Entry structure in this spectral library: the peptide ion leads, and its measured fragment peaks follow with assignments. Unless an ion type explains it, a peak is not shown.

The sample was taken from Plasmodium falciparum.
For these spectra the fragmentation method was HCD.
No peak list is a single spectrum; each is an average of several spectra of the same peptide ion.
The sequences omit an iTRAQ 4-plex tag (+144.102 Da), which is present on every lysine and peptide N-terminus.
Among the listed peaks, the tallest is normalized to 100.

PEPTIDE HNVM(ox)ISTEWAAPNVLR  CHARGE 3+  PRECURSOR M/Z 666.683
110.072 41 Imm-H
145.108 60 tag ion
159.092 78 Imm-W
169.098 10 int. AP
175.119 57 y1
201.124 11 int. IS
212.104 22 int. PN
248.144 19 b3^2
282.169 11 b1
299.688 16 y5^2
311.172 23 int. PNV
321.663 60 b4^2
396.213 15 b2
495.282 42 b3
501.316 13 y4
581.342 11 y5-NH3
598.370 100 y5
642.316 38 b4
669.407 67 y6
740.446 76 y7
755.402 21 b5
926.528 32 y8
1072.530 11 b8
Confidence: firm